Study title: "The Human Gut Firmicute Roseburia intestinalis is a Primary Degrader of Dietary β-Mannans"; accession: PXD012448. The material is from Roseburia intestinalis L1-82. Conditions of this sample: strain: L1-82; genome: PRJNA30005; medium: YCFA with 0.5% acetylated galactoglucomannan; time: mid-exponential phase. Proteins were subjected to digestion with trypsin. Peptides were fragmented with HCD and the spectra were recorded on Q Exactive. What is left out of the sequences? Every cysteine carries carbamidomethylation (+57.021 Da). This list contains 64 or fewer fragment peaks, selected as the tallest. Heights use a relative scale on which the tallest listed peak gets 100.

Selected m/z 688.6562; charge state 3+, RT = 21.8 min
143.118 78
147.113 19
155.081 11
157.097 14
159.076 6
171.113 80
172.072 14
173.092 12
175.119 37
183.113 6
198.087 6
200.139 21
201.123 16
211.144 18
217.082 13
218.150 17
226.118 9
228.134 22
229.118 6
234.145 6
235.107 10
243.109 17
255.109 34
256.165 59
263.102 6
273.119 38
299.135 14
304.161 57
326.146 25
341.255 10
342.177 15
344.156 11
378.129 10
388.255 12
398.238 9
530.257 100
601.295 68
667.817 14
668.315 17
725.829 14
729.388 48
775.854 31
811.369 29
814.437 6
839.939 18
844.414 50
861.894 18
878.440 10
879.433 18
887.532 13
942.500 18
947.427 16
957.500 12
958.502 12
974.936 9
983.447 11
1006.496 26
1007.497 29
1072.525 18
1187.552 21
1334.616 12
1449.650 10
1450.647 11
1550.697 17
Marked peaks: y(1) +R 175.119, y(2) +E 304.161, y(4) +PE 530.257, y(5) +A 601.295, y(6) +K 729.388, y(7) +D 844.414, y(8) +I 957.500, y(9) +N[Deamidated] 1072.525, y(10) +D 1187.552, y(11) +F 1334.616, y(11)++ 667.817, y(12) +D 1449.650, y(13) +T 1550.697, y(13)++ 775.854, y(14)++ +A 811.369, y(15)++ +T 861.894, y(17)++ +GN 947.427, b(2) +VA 171.113, b(3) +G 228.134, b(4) +N 342.177, a(2) 143.118, a(3) 200.139, internal TA-H2O 155.081, internal GN 172.072, internal TA 173.092, internal N[Deamidated]I-CO 201.123, internal TD 217.082, internal N[Deamidated]I 229.118, internal DF-CO 235.107, internal AGN 243.109, internal GNT-H2O 255.109, internal DF 263.102, internal GNT 273.119, internal AGNT 344.156, internal DFD 378.129, y(11)++ 13C 668.315, y(8) 13C 958.502, y(12) 13C 1450.647
Match: VAGNTATDFDN[Deamidated]IDKAPEER (confidence 0.99)
Mods: deamidation on N11
Error: +1.2 ppm
Bonds covered: 16 of 18
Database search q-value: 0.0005
Protein: Elongation factor Tu (tuf, C7GG86)
Location: 40-58